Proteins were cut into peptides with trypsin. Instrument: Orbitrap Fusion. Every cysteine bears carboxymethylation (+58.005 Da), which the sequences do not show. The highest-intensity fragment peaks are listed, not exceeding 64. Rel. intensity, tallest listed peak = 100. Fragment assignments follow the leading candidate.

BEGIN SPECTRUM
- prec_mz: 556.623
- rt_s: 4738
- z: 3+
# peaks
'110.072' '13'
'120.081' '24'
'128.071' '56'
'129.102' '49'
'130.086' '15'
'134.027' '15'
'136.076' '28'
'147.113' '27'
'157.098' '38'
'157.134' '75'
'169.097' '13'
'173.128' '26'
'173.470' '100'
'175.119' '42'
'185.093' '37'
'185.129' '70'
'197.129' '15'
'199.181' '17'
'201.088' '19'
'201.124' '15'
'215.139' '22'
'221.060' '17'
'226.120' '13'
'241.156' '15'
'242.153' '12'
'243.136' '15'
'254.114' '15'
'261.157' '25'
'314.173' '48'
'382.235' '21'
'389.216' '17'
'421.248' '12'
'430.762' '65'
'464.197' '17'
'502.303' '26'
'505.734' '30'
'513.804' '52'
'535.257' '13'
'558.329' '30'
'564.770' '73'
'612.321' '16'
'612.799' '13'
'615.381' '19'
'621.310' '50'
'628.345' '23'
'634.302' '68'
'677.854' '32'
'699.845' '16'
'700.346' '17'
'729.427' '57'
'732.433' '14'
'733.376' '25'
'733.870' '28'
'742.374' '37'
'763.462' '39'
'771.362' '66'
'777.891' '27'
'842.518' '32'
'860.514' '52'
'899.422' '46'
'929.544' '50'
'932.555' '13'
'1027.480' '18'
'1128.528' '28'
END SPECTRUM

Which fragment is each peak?
175.119 -> y1+ +R, 464.197 -> y3+ +QC, 634.302 -> y5+ +GL, 771.362 -> y6+ +H, 899.422 -> y7+ +Q, 1027.480 -> y8+ +Q, 1128.528 -> y9+ +T, 564.770 -> y9++, 621.310 -> y10++ +L, 677.854 -> y11++ +L, 742.374 -> y12++ +E, 777.891 -> y13++ +A, 185.129 -> b2+ +LA, 314.173 -> b3+ +E, 505.734 -> y8-NH3++, 612.799 -> y10-NH3++, 733.376 -> y12-H2O++, 157.134 -> a2+, 197.129 -> int LT-H2O, 201.088 -> int AE, 215.139 -> int LT, 242.153 -> int LQ, 243.136 -> int EL, 110.072 -> Imm-H

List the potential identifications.
LAELLTQQHGLQCR
Confidence in the match: 99%